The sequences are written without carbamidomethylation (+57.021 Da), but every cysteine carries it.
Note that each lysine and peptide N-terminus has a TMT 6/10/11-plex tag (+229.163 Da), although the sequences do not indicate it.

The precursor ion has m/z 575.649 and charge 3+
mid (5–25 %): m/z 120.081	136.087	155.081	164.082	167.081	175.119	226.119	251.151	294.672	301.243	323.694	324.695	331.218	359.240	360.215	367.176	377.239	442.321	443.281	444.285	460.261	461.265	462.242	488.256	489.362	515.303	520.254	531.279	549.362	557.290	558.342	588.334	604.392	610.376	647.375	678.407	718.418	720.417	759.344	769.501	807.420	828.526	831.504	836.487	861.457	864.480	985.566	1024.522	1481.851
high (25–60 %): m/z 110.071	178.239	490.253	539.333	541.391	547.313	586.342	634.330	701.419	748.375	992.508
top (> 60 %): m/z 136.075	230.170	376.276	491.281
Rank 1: FNPLYLNPQSFR, probability 99%
PTMs: only the fixed ones | Formula: C79[13C]4H122N19[15N]O20 | Calculated mass: 1723.9249 Da | Matched intensity: 37% | Backbone bonds with an ion: 8 of 11 | Protein: Peptidase M20 dimerisation domain-containing protein (PM20D1, A0ABI7XTH0) | Location: 451-462 | Observed mass: 1723.925 Da | Order taken from the database: P8-F11
Fragment matches:
175.119  y1 +R
634.330  y5
748.375  y6 +N
861.457  y7 +L
1024.522  y8 +Y
377.239  b1 +F
491.281  b2 +N
588.334  b3 +P
701.419  b4 +L
864.480  b5 +Y
520.254  y4-NH3
836.487  a5
120.081  F immonium
136.075  Y immonium
230.170  intact tag

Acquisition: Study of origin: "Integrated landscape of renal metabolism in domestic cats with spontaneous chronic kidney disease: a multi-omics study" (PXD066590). The biological material was derived from Felis catus. Experimental condition: material: kidney medulla. Proteolytic enzyme: trypsin. Instrument of acquisition: Orbitrap Fusion Lumos.